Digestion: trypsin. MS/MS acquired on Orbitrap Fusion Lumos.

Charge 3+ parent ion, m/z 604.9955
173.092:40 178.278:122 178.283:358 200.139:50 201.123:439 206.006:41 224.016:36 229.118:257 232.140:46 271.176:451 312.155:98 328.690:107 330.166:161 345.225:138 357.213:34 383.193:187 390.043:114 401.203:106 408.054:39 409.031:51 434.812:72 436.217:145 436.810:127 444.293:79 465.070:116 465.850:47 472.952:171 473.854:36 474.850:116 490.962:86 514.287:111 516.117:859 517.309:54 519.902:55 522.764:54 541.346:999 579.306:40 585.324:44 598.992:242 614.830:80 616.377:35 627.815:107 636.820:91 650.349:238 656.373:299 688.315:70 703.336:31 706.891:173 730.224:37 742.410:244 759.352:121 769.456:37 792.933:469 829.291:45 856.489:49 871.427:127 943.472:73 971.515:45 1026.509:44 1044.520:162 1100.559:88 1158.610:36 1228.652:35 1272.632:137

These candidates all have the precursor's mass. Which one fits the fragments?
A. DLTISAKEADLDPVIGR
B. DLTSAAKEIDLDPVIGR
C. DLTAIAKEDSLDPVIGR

DLTAIAKEDSLDPVIGR, labeled C. Matched b and y ions: 17 for A, 17 for B and 28 for C.

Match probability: 99%
Peak labels: y2+ 232.140, y3+ 345.225, y4+ 444.293, y5+ 541.346, y5++ 271.176, y6+ 656.373, y6++ 328.690, y7+ 769.456, y8+ 856.489, y9+ 971.515, y10+ 1100.559, y11+ 1228.652, y11++ 614.830, y12++ 650.349, y13++ 706.891, y14++ 742.410, y15++ 792.933, b2+ 229.118, b3+ 330.166, b4+ 401.203, b5+ 514.287, b6+ 585.324, b7++ 357.213, b10+ 1044.520, b10++ 522.764, b11++ 579.306, b12+ 1272.632, b12++ 636.820, b3-H2O+ 312.155, b4-H2O+ 383.193, b10-H2O+ 1026.509, b12-H2O++ 627.815, a2+ 201.123, precursor-H2O+++ 598.992, internal TA 173.092, internal AK 200.139